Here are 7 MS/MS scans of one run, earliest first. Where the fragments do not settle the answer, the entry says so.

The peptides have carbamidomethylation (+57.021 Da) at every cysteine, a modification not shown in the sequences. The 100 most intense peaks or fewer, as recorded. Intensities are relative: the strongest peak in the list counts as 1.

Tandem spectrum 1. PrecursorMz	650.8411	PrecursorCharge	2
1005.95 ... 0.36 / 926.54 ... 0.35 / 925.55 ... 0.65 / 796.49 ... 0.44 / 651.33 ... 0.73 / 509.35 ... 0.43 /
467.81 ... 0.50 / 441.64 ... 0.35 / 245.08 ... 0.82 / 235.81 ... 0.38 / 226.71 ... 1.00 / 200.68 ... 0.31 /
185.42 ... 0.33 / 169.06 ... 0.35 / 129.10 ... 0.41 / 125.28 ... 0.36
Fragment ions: b5 (509.35), b8 (796.49), b9 (925.55), y2-NH3 (245.08)
Call: KPALVSTVEGGQD [0.90]
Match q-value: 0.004
Protein's organism: Homo sapiens
Specificity: one end was not made by the enzyme

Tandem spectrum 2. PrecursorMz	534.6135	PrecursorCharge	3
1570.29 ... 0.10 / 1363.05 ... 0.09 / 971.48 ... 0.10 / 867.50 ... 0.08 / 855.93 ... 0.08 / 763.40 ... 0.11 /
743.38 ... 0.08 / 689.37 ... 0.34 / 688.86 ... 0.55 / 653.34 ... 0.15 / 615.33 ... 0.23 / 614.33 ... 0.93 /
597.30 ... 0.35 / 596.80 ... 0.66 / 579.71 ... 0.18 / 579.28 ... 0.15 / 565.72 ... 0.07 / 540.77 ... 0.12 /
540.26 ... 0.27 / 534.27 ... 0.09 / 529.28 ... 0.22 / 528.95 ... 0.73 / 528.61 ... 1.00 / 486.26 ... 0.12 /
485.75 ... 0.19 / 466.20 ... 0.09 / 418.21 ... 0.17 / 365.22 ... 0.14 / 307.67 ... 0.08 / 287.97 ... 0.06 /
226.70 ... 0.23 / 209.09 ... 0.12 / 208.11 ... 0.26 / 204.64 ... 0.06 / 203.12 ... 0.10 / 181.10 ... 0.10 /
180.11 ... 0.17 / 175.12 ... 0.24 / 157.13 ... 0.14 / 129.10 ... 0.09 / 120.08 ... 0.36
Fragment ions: y1 (175.12), y3 (418.21), y5 (614.33), y5^2 (307.67), y9^2 (540.26), y10^2 (596.80), y11^2 (653.34), y12^2 (688.86), b2-H2O (208.11), b2-NH3 (209.09), b9-NH3 (971.48), parent-H2O^3 (528.61), int(SQLD(+21.98)) (466.20), parent-H2O^3 M+1 (528.95), parent-H2O^3 M+2 (529.28), y9^2 M+1 (540.77), y10^2 M+1 (597.30), y5 M+1 (615.33), y12^2 M+1 (689.37)
Call: QPAIISQLDPVNER with a sodium ion in place of a proton (+21.982 Da) (unlocalised) [0.90]
Protein's organism: Homo sapiens

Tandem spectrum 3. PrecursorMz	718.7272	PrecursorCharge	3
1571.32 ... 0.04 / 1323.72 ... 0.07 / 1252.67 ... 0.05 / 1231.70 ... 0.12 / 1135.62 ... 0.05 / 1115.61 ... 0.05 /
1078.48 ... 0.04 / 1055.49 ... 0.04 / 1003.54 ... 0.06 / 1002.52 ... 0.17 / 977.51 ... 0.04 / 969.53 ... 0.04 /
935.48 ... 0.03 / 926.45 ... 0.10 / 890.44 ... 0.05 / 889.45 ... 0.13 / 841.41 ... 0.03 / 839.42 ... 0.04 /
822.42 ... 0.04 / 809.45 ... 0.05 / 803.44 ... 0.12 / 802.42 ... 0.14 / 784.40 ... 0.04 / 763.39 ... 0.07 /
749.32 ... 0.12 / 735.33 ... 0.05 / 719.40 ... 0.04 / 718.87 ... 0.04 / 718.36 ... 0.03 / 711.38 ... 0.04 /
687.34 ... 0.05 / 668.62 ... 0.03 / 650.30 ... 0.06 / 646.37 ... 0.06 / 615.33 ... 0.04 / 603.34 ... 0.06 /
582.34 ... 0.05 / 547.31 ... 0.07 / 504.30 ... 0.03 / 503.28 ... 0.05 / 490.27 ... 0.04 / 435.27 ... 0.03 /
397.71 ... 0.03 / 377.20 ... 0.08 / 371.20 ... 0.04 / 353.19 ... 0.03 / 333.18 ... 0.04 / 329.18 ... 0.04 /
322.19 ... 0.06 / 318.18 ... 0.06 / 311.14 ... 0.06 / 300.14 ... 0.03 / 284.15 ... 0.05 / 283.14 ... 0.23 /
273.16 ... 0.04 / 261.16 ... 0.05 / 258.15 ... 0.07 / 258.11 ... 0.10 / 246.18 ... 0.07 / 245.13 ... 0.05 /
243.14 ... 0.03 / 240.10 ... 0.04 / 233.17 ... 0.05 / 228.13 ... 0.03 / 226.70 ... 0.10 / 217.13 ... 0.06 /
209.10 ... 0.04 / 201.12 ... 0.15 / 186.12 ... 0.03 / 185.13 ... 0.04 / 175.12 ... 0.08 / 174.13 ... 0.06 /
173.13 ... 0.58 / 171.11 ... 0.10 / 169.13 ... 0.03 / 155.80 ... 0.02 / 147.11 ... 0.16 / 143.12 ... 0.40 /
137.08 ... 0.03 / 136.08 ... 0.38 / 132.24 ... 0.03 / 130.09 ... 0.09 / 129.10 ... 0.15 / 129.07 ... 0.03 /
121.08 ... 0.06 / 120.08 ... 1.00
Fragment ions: y1 (147.11), y2 (246.18), y5 (503.28), y6^2 (353.19), y7 (802.42), y8 (889.45), y9 (1002.52), y10 (1115.61), y11 (1252.67), y12 (1323.72), y17^2 (977.51), b2 (201.12), b3 (329.18), y1-H2O (129.10), y1-NH3 (130.09), y5-H2O^2 (243.14), y6-H2O (687.34), y7-H2O (784.40), b10-NH3 (1135.62), a2 (173.13), int(GA) (129.07), int(LA) (185.13), int(AH) (209.10), int(LF-CO) (233.17), int(QE-H2O) (240.10), int(QE) (258.11), int(LF) (261.16), int(PW(+15.99)) (300.14), int(LAH) (322.19), int(LQE) (371.20), int(LAHI) (435.27), imm(F) (120.08), imm(F) M+1 (121.08), a2 M+1 (174.13)
Call: SLQELFLAHILSPW(+15.99)GAEVK [0.75]

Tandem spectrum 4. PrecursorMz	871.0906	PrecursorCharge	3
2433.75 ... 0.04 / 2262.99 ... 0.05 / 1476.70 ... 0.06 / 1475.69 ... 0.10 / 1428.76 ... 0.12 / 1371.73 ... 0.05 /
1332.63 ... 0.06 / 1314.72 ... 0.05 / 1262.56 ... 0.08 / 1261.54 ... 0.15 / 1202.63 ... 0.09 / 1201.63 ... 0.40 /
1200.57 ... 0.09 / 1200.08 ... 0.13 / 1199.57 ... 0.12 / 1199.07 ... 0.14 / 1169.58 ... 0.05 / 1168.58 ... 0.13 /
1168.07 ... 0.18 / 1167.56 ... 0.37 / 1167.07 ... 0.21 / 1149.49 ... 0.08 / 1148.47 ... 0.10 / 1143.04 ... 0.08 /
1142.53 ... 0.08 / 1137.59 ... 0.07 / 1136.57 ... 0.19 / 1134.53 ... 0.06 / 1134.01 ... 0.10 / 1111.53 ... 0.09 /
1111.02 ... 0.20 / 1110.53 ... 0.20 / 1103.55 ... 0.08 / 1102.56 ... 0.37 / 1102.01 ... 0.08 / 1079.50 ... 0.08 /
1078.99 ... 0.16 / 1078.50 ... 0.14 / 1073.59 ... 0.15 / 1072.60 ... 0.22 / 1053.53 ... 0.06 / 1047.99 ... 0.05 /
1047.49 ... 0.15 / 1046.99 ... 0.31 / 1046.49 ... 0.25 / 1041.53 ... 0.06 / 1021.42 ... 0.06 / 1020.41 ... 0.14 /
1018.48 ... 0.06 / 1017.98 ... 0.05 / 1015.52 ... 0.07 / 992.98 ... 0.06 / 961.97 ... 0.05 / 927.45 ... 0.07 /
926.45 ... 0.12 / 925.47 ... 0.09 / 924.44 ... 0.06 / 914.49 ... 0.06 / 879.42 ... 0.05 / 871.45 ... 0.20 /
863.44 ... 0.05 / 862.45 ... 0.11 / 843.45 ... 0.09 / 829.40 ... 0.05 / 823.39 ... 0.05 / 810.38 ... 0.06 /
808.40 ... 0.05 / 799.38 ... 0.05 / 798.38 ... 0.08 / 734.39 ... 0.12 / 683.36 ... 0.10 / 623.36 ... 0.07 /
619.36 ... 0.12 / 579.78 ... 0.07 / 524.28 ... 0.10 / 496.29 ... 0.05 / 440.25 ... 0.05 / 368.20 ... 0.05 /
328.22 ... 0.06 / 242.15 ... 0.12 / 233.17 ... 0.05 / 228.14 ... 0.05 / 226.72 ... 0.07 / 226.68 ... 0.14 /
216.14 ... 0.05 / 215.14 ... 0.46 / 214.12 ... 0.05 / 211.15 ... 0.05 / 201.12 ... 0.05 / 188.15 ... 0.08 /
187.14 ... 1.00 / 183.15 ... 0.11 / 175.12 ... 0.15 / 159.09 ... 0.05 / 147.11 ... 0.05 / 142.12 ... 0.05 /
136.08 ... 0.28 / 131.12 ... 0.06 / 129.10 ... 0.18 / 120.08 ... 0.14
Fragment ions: nothing assigned
Call: no peptide assigned

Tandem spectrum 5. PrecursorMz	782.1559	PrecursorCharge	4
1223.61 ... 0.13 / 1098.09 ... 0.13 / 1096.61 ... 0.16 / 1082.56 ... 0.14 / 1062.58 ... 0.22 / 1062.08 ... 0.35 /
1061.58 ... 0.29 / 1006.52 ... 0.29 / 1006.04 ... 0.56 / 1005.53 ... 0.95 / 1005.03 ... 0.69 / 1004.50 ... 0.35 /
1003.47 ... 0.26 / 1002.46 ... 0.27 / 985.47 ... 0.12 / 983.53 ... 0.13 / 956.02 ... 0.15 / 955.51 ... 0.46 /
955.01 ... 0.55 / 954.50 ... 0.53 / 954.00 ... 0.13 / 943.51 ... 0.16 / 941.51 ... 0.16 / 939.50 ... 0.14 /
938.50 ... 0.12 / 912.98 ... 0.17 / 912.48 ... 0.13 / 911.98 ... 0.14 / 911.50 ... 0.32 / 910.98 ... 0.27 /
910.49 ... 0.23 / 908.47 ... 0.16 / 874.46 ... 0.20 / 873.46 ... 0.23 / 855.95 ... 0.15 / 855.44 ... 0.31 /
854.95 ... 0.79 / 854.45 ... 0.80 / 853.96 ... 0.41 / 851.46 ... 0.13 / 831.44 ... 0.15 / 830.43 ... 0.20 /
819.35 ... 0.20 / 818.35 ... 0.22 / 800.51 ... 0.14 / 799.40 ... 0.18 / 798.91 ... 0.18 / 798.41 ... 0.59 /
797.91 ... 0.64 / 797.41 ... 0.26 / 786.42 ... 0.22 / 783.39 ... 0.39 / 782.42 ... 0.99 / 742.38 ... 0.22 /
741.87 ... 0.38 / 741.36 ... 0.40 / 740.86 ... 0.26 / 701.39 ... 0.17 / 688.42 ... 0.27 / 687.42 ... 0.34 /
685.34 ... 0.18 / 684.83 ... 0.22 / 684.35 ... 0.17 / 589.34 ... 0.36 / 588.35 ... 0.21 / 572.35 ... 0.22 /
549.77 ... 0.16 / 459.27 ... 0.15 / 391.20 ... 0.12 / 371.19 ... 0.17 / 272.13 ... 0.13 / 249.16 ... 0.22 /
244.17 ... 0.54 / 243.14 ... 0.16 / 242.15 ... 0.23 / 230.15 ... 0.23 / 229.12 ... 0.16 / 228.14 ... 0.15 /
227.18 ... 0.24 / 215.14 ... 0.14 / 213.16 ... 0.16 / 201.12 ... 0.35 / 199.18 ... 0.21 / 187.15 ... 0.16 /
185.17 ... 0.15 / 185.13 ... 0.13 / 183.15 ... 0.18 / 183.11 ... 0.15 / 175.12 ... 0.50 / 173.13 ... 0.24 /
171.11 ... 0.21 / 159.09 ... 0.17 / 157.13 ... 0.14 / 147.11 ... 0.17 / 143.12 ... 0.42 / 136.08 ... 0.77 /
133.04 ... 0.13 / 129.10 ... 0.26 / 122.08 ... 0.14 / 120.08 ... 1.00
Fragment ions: y1 (147.11), y2 (244.17), y3 (391.20), y5 (589.34), y7 (851.46), y8 (938.50), y16^2 (908.47), b2 (171.11), b9 (854.45), b11 (1082.56), y1-H2O (129.10), a2 (143.12), int(DGVV) (371.19), imm(F) (120.08), imm(Y) (136.08), y8 M+1 (939.50)
Call: GLIDGVVEADLVEALQEFGPISYVVVM(+15.99)PK, carrying a sodium ion in place of a proton (+21.982 Da) at an undetermined site [0.40]

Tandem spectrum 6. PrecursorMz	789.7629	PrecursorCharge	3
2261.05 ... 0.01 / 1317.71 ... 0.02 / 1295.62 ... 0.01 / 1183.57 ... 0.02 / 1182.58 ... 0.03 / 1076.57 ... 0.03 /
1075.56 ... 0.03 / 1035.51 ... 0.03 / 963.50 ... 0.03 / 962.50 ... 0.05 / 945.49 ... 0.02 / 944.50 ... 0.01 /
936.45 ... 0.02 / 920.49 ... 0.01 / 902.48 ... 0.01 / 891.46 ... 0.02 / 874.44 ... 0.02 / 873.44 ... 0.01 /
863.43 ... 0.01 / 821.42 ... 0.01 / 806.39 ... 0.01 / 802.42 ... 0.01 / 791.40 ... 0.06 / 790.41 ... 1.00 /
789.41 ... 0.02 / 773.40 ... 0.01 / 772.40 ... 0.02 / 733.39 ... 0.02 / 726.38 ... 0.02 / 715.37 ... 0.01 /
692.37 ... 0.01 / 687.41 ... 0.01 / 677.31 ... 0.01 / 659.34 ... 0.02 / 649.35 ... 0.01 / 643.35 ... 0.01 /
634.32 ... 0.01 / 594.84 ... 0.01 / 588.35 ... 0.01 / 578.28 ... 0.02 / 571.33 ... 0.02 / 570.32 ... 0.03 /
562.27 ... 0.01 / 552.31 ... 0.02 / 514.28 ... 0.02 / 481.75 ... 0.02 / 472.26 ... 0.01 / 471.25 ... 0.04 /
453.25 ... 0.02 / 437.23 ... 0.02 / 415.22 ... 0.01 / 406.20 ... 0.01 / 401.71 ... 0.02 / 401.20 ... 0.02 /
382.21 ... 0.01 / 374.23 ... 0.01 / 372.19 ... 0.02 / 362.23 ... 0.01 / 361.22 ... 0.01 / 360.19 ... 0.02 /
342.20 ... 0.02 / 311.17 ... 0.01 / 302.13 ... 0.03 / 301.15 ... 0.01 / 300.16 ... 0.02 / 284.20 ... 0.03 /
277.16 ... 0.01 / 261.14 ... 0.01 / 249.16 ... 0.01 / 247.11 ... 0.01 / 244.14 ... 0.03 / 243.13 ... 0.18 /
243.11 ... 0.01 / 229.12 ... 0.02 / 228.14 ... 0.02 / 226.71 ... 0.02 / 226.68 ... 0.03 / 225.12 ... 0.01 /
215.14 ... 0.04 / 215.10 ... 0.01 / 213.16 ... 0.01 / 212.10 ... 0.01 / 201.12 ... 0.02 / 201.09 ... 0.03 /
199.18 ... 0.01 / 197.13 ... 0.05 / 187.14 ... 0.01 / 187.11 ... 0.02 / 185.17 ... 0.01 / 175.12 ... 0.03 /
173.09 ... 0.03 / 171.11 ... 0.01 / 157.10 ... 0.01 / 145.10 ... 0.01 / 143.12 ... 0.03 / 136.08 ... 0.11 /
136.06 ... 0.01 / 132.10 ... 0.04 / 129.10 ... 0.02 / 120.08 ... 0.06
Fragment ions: y1 (132.10), y2 (261.14), y3 (374.23), b2 (157.10), b3 (228.14), b6 (471.25), b7 (570.32), b8 (733.39), b10 (891.46), b11 (962.50), b12 (1075.56), b14 (1317.71), y2-H2O (243.13), b4-H2O (311.17), b5-H2O (382.21), b6-H2O (453.25), b7-H2O (552.31), b8-H2O (715.37), b9-H2O (802.42), b10-H2O (873.44), b11-H2O (944.50), a2 (129.10), int(AEV) (300.16), int(GATA) (301.15), int(TAE) (302.13), int(EVL) (342.20), int(TAEV) (401.20), int(LEY) (406.20), int(LTAE) (415.22), imm(Y) (136.08), y2-H2O M+1 (244.14), b6 M+1 (472.26), b7 M+1 (571.33), b11 M+1 (963.50), b12 M+1 (1076.57)
Call: VGATAAVYSAAILEYLTAEVLEL [0.99]
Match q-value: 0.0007
Specificity: one end was not made by the enzyme

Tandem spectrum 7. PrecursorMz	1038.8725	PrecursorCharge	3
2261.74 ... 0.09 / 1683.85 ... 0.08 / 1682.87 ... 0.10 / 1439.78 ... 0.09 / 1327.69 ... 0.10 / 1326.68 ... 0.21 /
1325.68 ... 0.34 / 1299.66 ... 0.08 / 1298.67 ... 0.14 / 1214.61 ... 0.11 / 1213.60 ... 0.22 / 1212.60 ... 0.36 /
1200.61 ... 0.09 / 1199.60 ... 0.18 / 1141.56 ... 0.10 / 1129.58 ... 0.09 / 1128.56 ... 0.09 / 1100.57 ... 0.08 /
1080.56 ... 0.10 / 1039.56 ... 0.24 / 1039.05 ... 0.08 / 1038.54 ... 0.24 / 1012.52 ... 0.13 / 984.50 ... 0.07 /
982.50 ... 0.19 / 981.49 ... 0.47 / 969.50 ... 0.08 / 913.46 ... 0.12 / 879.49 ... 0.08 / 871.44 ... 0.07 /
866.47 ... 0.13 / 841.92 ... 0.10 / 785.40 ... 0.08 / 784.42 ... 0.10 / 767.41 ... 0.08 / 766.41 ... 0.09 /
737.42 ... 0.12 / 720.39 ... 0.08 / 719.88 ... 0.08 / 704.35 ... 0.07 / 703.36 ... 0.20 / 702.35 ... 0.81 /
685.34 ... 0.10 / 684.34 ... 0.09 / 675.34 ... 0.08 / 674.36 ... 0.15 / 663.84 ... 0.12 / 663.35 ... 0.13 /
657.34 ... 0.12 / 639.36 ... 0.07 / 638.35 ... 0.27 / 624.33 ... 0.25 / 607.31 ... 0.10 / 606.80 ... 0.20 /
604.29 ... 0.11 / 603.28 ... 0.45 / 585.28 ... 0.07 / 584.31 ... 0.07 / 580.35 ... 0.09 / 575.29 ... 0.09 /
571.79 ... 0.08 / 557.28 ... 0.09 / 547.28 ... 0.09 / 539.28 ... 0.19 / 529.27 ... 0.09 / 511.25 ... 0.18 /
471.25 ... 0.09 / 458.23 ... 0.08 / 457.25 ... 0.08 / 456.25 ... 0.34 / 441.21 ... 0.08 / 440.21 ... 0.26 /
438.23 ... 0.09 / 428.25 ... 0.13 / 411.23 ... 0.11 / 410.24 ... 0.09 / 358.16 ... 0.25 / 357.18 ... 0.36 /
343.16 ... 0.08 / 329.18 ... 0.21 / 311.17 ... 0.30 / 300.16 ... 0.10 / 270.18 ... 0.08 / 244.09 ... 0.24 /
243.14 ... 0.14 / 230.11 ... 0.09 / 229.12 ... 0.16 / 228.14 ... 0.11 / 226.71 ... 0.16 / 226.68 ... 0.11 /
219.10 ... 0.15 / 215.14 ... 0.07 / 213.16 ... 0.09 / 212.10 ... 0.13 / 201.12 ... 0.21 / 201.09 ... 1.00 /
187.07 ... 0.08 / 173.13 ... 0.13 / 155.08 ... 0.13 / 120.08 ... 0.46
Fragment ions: y2 (219.10), y5 (547.28), b3 (244.09), b4 (357.18), b5 (456.25), b6 (603.28), b7 (702.35), b9 (913.46), b10 (1012.52), b11 (1141.56), b12 (1212.60), b13 (1325.68), y2-H2O (201.09), y3-H2O (300.16), y5-H2O (529.27), y10-H2O (984.50), b5-H2O (438.23), b6-CH4SO (539.28), b6-H2O (585.28), b7-CH4SO (638.35), b7-H2O (684.34), a4 (329.18), a5 (428.25), a6 (575.29), a7 (674.36), int(VLG) (270.18), int(VPN) (311.17), int(NVE) (343.16), int(LED) (358.16), int(VPNV) (410.24), int(PNVE) (440.21), int(QTVE) (458.23), int(PNVEA) (511.25), int(PNVEAI) (624.33), imm(F) (120.08), b5 M+1 (457.25), b6 M+1 (604.29), b7-CH4SO M+1 (639.36), b7 M+1 (703.36), b7 M+2 (704.35), b12 M+1 (1213.60), b12 M+2 (1214.61), b13 M+1 (1326.68), b13 M+2 (1327.69)
Call: GGELVM(+15.99)VPNVEAILEDFAVLGEGLVQTVEA [0.90]
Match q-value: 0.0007
Protein's organism: Homo sapiens
Specificity: one end was not made by the enzyme

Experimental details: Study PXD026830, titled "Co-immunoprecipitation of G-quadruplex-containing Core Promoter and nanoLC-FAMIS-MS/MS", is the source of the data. Sample species: Homo sapiens. The study asks how G-quadruplex structures in core promoter DNA influence transcription by identifying nuclear proteins that bind a biotin-labeled G4-forming core promoter DNA. Pull-downs with HEK293T nuclear extract were done with or without the G4-stabilizing ligand TMPyP4 (20 µM). Sample conditions: strain: HEK293T; material: nuclear extract; extract: pull-down with biotinylated G4-containing core promoter DNA; treatment: TMPyP4; dose: 20 µM. The protease here was trypsin. Fragmentation by HCD; spectra measured on Orbitrap Exploris 480.